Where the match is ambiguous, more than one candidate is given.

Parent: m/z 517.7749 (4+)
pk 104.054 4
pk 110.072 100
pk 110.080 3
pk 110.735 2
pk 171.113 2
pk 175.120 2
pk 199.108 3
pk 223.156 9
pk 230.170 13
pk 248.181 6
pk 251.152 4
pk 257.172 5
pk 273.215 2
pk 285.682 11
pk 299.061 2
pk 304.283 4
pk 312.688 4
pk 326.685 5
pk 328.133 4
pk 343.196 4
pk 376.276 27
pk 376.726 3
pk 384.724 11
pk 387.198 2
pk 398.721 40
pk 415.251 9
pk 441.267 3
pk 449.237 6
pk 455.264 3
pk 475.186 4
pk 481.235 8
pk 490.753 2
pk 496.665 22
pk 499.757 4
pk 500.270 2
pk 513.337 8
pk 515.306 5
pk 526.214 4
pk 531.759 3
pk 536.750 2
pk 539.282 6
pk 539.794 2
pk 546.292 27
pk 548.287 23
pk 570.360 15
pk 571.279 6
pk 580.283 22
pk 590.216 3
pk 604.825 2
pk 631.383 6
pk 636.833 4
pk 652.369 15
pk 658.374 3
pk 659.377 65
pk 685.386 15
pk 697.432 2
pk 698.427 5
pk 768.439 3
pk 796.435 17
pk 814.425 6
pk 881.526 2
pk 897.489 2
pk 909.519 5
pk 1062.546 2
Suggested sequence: [TMT6plex]-GQMLHIPTM[Oxidation]EN[Deamidated]GHK[TMT6plex]
Estimated probability: 99%
Mods: a TMT 6/10/11-plex tag on the N-terminus, oxidation on M9, deamidation on N11 and a TMT 6/10/11-plex tag on K14
Chemical formula: C83[13C]8H148N22[15N]2O26S2
Calculated monoisotopic mass: 2067.0647 Da
Precursor mass error: +2.8 ppm
Share of listed intensity explained: 79%
Bond coverage: 12 of 13
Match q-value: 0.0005
Precursor neutral mass: 2067.070 Da
Peaks accounted for: 104.054 is immonium M, 110.072 is immonium H, 171.113 is PT-CO internal, 199.108 is PT internal, 223.156 is LH-CO internal, 230.170 is cleaved tag, 251.152 is LH internal, 257.172 is y2²⁺, 285.682 is y3²⁺, 343.196 is y4²⁺, 376.276 is y1, 398.721 is b5²⁺, 415.251 is b2, 449.237 is y6-CH4SO²⁺, 455.264 is b6²⁺, 475.186 is PTM[Oxidation]E internal, 481.235 is y6²⁺, 499.757 is y7-CH4SO²⁺, 513.337 is y2, 531.759 is y7²⁺, 546.292 is b3, 548.287 is y8-CH4SO²⁺, 570.360 is y3, 571.279 is y8-H2O²⁺, 580.283 is y8²⁺, 590.216 is PTM[Oxidation]EN[Deamidated] internal, 604.825 is y9-CH4SO²⁺, 631.383 is a4, 636.833 is y9²⁺, 659.377 is b4, 685.386 is y4, 768.439 is a5, 796.435 is b5, 814.425 is y5, 881.526 is a6, 909.519 is b6

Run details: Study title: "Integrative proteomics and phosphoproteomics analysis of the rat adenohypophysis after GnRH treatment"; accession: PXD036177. The sample was sourced from Rattus norvegicus. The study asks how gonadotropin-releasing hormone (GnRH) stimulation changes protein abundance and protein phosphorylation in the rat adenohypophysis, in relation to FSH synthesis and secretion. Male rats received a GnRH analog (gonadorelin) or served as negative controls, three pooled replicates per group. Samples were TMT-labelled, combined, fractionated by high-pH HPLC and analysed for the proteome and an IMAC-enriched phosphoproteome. Sample details: material: adenohypophysis; multiplexed conditions: negative control and GnRH (gonadorelin) treated. Digested with trypsin. Fragment spectra were generated by HCD and measured on Q Exactive HF.